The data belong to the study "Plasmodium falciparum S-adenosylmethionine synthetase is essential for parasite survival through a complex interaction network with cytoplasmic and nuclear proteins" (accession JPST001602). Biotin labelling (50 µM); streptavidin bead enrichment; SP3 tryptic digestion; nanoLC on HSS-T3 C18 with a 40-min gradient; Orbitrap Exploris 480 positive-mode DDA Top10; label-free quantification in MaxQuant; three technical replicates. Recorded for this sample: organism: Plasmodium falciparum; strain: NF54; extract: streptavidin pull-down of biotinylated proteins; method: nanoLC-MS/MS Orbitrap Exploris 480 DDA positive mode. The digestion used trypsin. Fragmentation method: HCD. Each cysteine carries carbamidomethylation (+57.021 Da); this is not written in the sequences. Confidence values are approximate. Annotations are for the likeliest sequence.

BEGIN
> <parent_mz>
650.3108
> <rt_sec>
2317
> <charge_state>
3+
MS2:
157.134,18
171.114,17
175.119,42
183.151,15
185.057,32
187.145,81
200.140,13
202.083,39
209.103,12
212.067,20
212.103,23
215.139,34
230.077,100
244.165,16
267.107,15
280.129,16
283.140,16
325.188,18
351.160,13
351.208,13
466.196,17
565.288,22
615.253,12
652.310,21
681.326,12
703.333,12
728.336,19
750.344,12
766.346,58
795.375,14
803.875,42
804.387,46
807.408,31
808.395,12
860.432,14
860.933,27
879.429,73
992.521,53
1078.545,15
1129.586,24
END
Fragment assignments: y1 = 175.119, y4^2 = 283.140, y5 = 652.310, y6 = 766.346, y7 = 879.429, y8 = 992.521, y9 = 1129.586, y9^2 = 565.288, y11^2 = 703.333, y13^2 = 803.875, y14^2 = 860.432, b2 = 230.077, y13-NH3^2 = 795.375, b2-H2O = 212.067, a2 = 202.083, internal EH = 267.107, y14^2 iso1 = 860.933
Putative IDs: {"DNLSNFEHIINSFQDR": "99%"}
PTMs: none
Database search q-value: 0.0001
Measured neutral mass: 1947.911 Da